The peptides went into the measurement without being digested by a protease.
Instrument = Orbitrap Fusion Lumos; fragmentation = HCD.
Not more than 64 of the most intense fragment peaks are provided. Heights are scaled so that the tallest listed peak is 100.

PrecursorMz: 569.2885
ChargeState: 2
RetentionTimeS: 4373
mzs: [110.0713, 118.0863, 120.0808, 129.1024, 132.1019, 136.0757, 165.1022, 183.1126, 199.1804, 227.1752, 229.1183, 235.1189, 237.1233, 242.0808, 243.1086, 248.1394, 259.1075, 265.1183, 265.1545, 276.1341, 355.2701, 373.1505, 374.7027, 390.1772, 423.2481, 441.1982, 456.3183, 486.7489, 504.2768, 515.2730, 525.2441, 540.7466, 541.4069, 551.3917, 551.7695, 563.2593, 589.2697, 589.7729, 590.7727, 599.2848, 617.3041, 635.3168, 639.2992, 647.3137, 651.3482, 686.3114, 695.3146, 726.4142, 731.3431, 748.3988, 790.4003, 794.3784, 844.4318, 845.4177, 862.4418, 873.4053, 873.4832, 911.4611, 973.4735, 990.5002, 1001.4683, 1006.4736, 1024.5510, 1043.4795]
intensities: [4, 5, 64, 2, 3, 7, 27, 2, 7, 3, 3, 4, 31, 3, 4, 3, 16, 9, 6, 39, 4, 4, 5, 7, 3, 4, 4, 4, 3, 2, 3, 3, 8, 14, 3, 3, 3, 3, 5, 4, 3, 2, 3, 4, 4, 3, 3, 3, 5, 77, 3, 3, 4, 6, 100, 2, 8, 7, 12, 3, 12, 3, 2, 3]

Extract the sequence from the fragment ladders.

Neutral precursor mass: 1136.562 Da, from m/z 569.2885 at charge 2+.

The y series goes from the C-terminus, and its starting value is water plus a proton (19.018):
y1 132.1019: +113.0841 = L/I
y ion 504.2768: +372.1749 = maybe W + W
y ion 651.3482: +147.0714 = F
y ion 748.3988: +97.0506 = P
y ion 862.4418: +114.0430 = N
y ion 990.5002: +128.0584 = Q
End of the y ladder to MH+: 147.07 = F

Here is the b series, read from the N-terminus and starting from a proton (1.007):
b2 276.1341: +275.1268 = possibly F + Q, or K + M(+15.99)
b3 390.1772: +114.0431 = N
b ion 790.4003: +400.2231 = residues left unassigned
b ion 1006.4736: +216.0733 = possibly C + L/I, or D + T, or E + S
MH+ - H2O - last b ion: 113.09 = L/I

Joining the ladders at b 790.4003 and y 504.2768: 156.10 = R

Together the steps give FQNPFR[216.0733]L, with each open stretch written as its mass. Any L could be I.

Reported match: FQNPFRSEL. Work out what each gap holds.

The gap of 216.0733 is SE, calculated 216.075.
Calculated mass 1136.561 Da; observed 1136.562 Da.

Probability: 0.99
Marked peaks:
Imm-F: 120.0808
y1: 132.1019
internal QN: 243.1086
a2: 248.1394
b2-NH3: 259.1075
b2: 276.1341
b3-NH3: 373.1505
y6(2+): 374.7027
b3: 390.1772
y8-H2O(2+): 486.7489
y4: 504.2768
internal NPFR: 515.2730
internal PFRSE: 617.3041
y5: 651.3482
y6: 748.3988
b6: 790.4003
y7-H2O: 844.4318
y7-NH3: 845.4177
y7: 862.4418
y8-NH3: 973.4735
y8: 990.5002
b8: 1006.4736